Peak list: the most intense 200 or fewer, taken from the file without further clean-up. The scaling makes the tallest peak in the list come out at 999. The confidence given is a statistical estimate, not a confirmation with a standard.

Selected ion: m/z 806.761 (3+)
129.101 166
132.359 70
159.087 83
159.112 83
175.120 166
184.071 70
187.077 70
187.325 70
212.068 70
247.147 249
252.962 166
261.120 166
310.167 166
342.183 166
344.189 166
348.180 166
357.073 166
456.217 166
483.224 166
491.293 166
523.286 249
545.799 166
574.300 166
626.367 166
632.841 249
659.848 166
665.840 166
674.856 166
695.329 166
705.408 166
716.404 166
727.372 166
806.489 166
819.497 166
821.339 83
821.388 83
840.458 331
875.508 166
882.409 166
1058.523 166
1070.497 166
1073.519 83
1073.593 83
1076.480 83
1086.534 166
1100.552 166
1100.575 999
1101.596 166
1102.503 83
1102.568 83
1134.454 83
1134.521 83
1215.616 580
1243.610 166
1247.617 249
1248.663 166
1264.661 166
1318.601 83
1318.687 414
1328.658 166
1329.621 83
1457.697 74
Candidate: GLKGFTTLGNTLDPYLTFGFQK (highly likely)
Modifications: none; Chemical formula: C114H172N26O32; Theoretical neutral mass: 2417.2631 Da; Bond coverage: 6 of 21; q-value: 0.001; Order taken from the database: G1-G9, N10-T11, P14-Y15, T17-K22
Assignments: [(129.10, "y1-18"), (344.19, "b7-18^2+"), (545.80, "b11^2+"), (659.85, "b13^2+"), (727.37, "y6"), (840.46, "y7"), (875.51, "b9"), (1100.58, "y9"), (1215.62, "y10"), (1318.69, "b13")]

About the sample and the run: Conditions of this sample: organism: Schwanniomyces etchellsii; strain: CECT 11406; material: yeast cells. The proteins had been digested by trypsin. The peptides were measured on TripleTOF 6600+.